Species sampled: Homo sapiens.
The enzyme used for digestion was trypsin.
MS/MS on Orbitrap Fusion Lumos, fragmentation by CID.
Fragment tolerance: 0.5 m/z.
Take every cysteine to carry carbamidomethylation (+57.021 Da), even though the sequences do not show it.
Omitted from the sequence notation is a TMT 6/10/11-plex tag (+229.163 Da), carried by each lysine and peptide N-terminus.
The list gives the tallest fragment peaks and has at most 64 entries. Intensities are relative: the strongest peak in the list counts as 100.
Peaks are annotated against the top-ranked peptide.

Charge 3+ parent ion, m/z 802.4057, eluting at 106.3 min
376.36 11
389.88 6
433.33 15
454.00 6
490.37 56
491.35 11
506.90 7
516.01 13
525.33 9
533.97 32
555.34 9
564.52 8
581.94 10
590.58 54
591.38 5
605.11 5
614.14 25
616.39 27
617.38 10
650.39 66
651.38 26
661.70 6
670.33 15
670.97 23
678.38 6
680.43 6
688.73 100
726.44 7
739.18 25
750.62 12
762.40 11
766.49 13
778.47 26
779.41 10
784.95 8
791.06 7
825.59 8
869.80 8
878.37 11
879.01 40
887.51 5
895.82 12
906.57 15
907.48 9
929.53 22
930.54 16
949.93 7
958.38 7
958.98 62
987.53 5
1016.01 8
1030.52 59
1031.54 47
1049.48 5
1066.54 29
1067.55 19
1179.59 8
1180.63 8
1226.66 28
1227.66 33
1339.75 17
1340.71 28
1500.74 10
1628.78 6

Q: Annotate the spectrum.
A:
mz,ion
376.36,y1+
433.33,y2+
490.37,y3+
650.39,y4+
778.47,y5+
389.88,y5++
906.57,y6+
454.00,y6++
1066.54,y7+
533.97,y7++
1179.59,y8+
590.58,y8++
688.73,y10++
739.18,y11++
895.82,y14++
616.39,b3+
929.53,b6+
1030.52,b7+
516.01,b7++
564.52,b8++
1226.66,b9+
614.14,b9++
1339.75,b10+
670.33,b10++
750.62,b11++
878.37,b13++
958.38,b14++
1049.48,y7-NH3+
555.34,b8-H2O++
491.35,y3+ iso1
617.38,b3+ iso1
651.38,y4+ iso1
779.41,y5+ iso1
907.48,y6+ iso1
930.54,b6+ iso1
1031.54,b7+ iso1
1067.55,y7+ iso1

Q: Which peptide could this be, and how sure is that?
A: AEWPSETPVLCQQCGGK - confident

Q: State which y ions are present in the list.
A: y1, y2, y3, y4, y5, y6, y7, y8, y10, y11 and y14.

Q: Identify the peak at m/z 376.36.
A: The ion y1+ gives the peak at m/z 376.36; it corresponds to the last residue (K), charge 1+.

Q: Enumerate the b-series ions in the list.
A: b3, b6, b7, b8, b9, b10, b11, b13 and b14.